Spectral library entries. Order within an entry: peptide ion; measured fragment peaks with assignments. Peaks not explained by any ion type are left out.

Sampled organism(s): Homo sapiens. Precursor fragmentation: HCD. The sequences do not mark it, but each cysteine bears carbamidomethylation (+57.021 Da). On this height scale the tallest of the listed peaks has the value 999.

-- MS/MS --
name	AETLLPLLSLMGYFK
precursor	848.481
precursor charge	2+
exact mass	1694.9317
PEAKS
147.114 10 "y1"
173.093 28 "a2"
183.150 52 "internal LP-CO"
187.145 76 "internal TL-CO"
199.183 12 "internal LL-CO"
201.089 180 "b2"
211.145 59 "internal LP"
215.141 112 "internal TL"
227.177 12 "internal LL"
284.126 274 "b3-H2O"
294.183 25 "y2"
302.137 351 "b3"
310.217 19 "internal TLL-H2O"
324.231 58 "internal LLP"
328.225 48 "internal TLL"
387.226 69 "a4"
397.211 318 "b4-H2O"
411.264 25 "internal PLLS"
415.221 195 "b4"
500.311 69 "a5"
510.296 60 "b5-H2O"
514.269 77 "y4"
524.351 17 "internal PLLSL"
528.309 23 "b5"
584.827 48 "y10++"
645.309 97 "y5"
758.395 59 "y6"
845.428 123 "y7"
1071.605 16 "y9"
1168.654 999 "y10"
1281.738 114 "y11"
Reliability: 99%

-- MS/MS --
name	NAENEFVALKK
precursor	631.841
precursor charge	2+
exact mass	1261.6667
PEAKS
120.081 108 "imm F"
129.103 489 "y1-H2O"
130.087 129 "y1-NH3"
147.113 282 "y1"
158.093 999 "a2"
169.061 140 "b2-NH3"
173.093 55 "internal AE-CO"
183.077 65 "internal AE-H2O"
186.088 878 "b2"
201.087 94 "internal AE"
226.083 77 "internal EN-H2O"
242.187 103 "internal LK"
244.093 162 "internal EN"
247.145 58 "internal FV"
257.198 81 "y2-H2O"
275.208 408 "y2"
297.120 76 "b3-H2O"
298.102 128 "b3-NH3"
315.130 462 "b3"
318.182 59 "internal FVA"
388.292 241 "y3"
391.162 133 "internal NEF"
429.171 33 "b4"
431.267 28 "internal FVAL"
444.171 33 "internal AENE"
459.329 445 "y4"
474.778 101 "y8++"
490.228 50 "internal NEFV"
530.296 185 "y9-H2O++"
539.300 214 "y9++"
541.193 54 "b5-NH3"
558.212 115 "b5"
558.399 332 "y5"
574.821 345 "y10++"
622.836 56 "precursor-H2O++"
623.330 274 "precursor-NH3++"
688.264 56 "b6-NH3"
705.467 421 "y6"
816.500 83 "y7-H2O"
834.508 306 "y7"
875.391 24 "b8"
931.524 150 "y8-NH3"
948.554 889 "y8"
1059.580 124 "y9-H2O"
1077.594 832 "y9"
1148.633 82 "y10"
Reliability: 99%

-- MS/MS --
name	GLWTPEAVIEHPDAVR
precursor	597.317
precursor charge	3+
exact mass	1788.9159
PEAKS
110.072 106 "imm H"
143.119 344 "a2"
159.092 946 "imm W"
171.113 149 "b2"
175.120 146 "y1"
199.108 136 "internal TP"
227.103 206 "internal PE"
260.140 99 "internal WT-CO"
288.135 167 "internal WT"
298.141 302 "internal PEA"
328.152 38 "internal TPE"
345.226 191 "y3"
347.687 51 "y6++"
357.193 139 "b3"
397.210 211 "internal PEAV"
399.186 61 "internal TPEA"
458.243 118 "b4"
460.253 46 "y4"
468.751 55 "y8++"
510.295 71 "internal PEAVI"
518.284 83 "y9++"
553.804 236 "y10++"
557.307 543 "y5"
591.312 45 "precursor-H2O+++"
609.321 37 "y11-H2O++"
618.326 124 "y11++"
639.339 64 "internal PEAVIE"
666.852 999 "y12++"
694.366 390 "y6"
717.376 235 "y13++"
801.413 36 "y14-H2O++"
801.900 46 "y14-NH3++"
823.410 381 "y7"
936.494 519 "y8"
1035.565 147 "y9"
1106.595 155 "y10"
1332.700 57 "y12"
Reliability: 99%

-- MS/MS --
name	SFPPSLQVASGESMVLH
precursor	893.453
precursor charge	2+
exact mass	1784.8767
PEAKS
110.072 55 "imm H"
120.081 11 "imm F"
156.078 230 "y1"
207.114 67 "a2"
235.109 39 "b2"
251.152 19 "y2-H2O"
269.162 121 "y2"
282.146 27 "internal PPS"
332.162 13 "b3"
368.232 27 "y3"
395.232 22 "internal PPSL"
412.258 12 "internal LQVA"
426.235 11 "internal PSLQ"
499.274 12 "y4"
523.292 55 "internal PPSLQ"
586.304 19 "y5"
622.360 54 "internal PPSLQV"
727.873 33 "y14++"
757.394 11 "b7"
767.394 33 "y15-H2O++"
767.892 45 "y15-NH3++"
772.369 26 "y7"
776.400 999 "y15++"
859.401 41 "y8"
930.440 64 "y9"
1029.510 44 "y10"
1053.532 33 "b11-H2O"
1139.555 12 "y11-H2O"
1140.548 25 "y11-NH3"
1157.560 23 "y11"
1270.651 19 "y12"
1357.685 14 "y13"
1454.736 70 "y14"
1551.779 18 "y15"
Reliability: 99%

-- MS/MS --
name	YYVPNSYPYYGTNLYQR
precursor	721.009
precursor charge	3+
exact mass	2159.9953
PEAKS
101.071 36 "imm Q"
136.076 999 "imm Y"
158.092 20 "y1-NH3"
159.077 23 "internal GT"
169.134 22 "internal VP-CO"
175.119 153 "y1"
184.108 24 "internal PN-CO"
197.128 28 "internal VP"
200.140 32 "internal NL-CO"
202.083 21 "internal NS"
212.103 159 "internal PN"
216.098 46 "internal TN"
228.134 27 "internal NL"
233.129 166 "internal YP-CO"
249.160 69 "internal LY-CO"
261.123 90 "internal YP"
277.155 21 "internal LY"
286.150 26 "y2-NH3"
299.138 528 "a2"
303.177 46 "y2"
327.134 235 "b2"
424.187 40 "internal YPY"
426.203 22 "b3"
449.215 24 "y3-NH3"
462.197 51 "internal PNSY"
466.242 123 "y3"
579.328 69 "y4"
676.342 25 "y5-NH3"
693.371 78 "y5"
724.327 39 "b6"
794.422 52 "y6"
833.428 36 "y7-H2O"
851.438 227 "y7"
859.398 20 "y14-H2O++"
887.394 30 "b7"
996.497 22 "y8-H2O"
1014.502 160 "y8"
1177.566 57 "y9"
1256.608 36 "y10-H2O"
1257.608 39 "y10-H2O M+1"
1274.619 122 "y10"
Reliability: 99%